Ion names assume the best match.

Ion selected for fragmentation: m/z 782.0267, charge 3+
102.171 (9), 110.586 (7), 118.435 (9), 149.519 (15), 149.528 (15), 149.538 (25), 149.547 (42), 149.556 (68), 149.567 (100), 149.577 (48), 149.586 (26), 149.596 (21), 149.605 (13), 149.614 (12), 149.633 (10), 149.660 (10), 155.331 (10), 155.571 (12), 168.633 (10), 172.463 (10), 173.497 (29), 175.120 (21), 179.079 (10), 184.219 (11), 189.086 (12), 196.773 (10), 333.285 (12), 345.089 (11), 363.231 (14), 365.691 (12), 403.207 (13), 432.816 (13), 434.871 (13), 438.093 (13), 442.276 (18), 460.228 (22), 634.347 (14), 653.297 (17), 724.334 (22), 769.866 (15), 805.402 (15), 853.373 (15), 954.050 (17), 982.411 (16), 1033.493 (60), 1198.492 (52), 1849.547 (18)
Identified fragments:
m/z 175.120: y1 +R
m/z 653.297: y5
m/z 724.334: y6 +A
m/z 853.373: y7 +E
m/z 982.411: y8 +E
m/z 1198.492: y10 +SE
m/z 634.347: b3 +[+304.2071]-EEA
m/z 805.402: b6 +GGG
m/z 1033.493: b10
ID: [+304.2071]-EEAGGGGGGGISEEEAAQ[+0.9840]YDR (prob. 85%)
Error: +6.8 ppm | Backbone bonds with an ion: 9 of 20 | Measured neutral mass: 2343.058 Da | Stretches of unproven order: E1-A3, S12-E13, A17-D20

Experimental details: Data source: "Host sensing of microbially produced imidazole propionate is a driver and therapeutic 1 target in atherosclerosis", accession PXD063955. The origin of the sample is Mus musculus. Proteolytic enzyme: trypsin. Acquired on Orbitrap Fusion with HCD.